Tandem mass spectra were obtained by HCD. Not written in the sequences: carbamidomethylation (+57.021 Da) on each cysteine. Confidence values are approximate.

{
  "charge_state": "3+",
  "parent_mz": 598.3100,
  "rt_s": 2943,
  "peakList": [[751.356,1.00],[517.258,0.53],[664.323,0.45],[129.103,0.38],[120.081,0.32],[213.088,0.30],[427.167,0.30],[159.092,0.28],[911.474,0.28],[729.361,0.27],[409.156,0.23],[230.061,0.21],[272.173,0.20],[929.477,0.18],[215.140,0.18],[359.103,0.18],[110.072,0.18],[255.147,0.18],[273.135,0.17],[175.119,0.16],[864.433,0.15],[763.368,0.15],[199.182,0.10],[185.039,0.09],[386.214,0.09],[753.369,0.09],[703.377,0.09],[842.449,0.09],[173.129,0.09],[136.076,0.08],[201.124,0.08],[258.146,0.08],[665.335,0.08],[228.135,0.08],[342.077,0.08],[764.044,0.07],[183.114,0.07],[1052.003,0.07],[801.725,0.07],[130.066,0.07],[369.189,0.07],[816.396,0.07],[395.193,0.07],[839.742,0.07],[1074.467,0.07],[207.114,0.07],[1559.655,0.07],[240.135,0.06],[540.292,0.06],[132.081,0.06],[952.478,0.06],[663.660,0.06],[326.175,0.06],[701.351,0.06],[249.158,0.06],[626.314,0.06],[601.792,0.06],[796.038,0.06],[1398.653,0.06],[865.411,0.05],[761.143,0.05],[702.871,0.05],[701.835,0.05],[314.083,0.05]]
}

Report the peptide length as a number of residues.
Its length is 16 residues.

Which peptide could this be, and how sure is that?
KLSGMPDLSLSFMNPR (prob. 0.99)

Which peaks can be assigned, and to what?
{"175.12": "y1", "272.17": "y2", "386.21": "y3", "517.26": "y4", "664.32": "y5", "751.36": "y6", "864.43": "y7", "729.36": "b7", "842.45": "b8", "929.48": "b9", "255.15": "y2-NH3", "369.19": "y3-NH3", "911.47": "b9-H2O", "173.13": "int. LS-CO", "183.11": "int. LS-H2O", "201.12": "int. LS", "213.09": "int. PD", "240.14": "int. LSG-H2O", "258.15": "int. LSG", "120.08": "imm F"}

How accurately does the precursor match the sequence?
The expected m/z is 598.3077, making the error +3.9 ppm.

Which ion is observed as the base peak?
For m/z 751.356, the assignment is y6: the last 6 residues (SFMNPR), charge 1+.